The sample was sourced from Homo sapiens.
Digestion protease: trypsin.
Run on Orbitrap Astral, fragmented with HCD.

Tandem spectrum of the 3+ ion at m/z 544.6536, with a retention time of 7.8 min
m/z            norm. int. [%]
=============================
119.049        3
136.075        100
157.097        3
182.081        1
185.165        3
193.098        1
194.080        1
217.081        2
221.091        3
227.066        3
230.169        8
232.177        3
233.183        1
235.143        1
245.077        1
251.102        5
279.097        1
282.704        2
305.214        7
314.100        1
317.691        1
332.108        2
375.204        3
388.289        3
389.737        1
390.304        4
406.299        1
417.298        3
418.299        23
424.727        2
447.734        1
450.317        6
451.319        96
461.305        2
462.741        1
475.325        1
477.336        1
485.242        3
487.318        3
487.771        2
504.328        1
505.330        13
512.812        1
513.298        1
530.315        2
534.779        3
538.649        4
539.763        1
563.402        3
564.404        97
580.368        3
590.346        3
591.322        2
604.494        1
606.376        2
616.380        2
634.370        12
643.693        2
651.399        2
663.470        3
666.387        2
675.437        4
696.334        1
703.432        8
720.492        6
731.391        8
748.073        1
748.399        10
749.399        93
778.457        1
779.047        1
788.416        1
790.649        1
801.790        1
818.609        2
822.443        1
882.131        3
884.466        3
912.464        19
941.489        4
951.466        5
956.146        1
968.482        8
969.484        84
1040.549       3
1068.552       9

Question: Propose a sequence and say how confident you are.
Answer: (tmtpro)-LSEDYGVLK(tmtpro) (almost certain)

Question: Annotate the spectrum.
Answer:
136.075: immonium Y
157.097: int GV
193.098: int YG-28
217.081: int SE
221.091: int YG
227.066: int ED-18
245.077: int ED
251.102: int DY-28
279.097: int DY
282.704: y2^2
305.214: tag ion
314.100: int SED-18
332.108: int SED
390.304: a1
418.299: b1
451.319: y1
477.336: a2
487.318: b2-18
505.330: b2
538.649: parent-18^3
564.404: y2
606.376: a3
634.370: b3
663.470: y3
720.492: y4
731.391: b4-18
749.399: b4
884.466: a5
912.464: b5
941.489: a6
951.466: b6-18
969.484: b6
1068.552: b7